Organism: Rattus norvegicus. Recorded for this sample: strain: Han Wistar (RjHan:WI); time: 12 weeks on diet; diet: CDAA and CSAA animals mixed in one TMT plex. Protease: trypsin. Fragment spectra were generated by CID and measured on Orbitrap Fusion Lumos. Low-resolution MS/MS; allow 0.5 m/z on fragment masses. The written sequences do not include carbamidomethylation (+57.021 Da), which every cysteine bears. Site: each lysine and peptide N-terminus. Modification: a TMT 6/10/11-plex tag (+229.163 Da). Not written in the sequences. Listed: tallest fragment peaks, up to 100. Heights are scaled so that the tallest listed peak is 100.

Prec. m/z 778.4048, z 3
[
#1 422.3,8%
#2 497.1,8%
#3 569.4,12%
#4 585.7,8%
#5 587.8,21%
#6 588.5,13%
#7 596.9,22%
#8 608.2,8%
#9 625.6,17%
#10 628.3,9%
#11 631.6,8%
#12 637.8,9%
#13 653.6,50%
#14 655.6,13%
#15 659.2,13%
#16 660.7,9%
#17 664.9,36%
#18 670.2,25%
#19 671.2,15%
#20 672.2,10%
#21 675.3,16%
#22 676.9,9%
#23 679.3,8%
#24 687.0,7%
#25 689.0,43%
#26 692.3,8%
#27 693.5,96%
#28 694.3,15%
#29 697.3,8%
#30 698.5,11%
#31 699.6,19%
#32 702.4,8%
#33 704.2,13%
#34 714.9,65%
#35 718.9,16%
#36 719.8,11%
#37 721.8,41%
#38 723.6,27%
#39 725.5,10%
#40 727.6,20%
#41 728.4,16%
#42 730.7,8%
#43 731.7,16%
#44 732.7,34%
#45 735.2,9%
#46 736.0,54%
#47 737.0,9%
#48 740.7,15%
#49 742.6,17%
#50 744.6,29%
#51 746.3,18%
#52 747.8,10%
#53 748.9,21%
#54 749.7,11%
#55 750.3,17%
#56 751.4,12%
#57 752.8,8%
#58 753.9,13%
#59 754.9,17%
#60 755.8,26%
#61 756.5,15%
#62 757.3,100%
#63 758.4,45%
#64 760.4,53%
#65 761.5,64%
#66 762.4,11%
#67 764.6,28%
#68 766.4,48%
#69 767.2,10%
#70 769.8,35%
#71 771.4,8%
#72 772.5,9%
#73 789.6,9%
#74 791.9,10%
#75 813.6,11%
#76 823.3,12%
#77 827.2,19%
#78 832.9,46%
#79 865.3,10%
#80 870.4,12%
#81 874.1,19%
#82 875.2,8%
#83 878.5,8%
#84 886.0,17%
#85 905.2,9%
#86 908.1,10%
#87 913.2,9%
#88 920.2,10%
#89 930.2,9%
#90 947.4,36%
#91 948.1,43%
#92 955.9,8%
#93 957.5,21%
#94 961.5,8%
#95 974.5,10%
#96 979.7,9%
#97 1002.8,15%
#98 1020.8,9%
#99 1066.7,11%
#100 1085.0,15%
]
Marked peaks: 422.3: y3 +QQM[+15.9949] | 569.4: y4 +F | 670.2: y5 +T | 757.3: y6 +S | 870.4: y7 +L | 957.5: y8 +S | 878.5: b5 | 497.1: b7^2 +GG | 596.9: b9^2 +SI | 653.6: b10^2 +L | 689.0: b11^2 +A | 732.7: b12^2 +S | 832.9: b14^2 +LS | 1020.8: b17^2 +TFQ | 758.4: y6 13C
Call: YSVWIGGSILASLSTFQQM[+15.9949] (prob. 90%)
PTMs: oxidation on M19
Error: -2.2 ppm
Explained intensity: 23%
Precursor neutral mass: 2332.193 Da
Specificity: one end was not made by the enzyme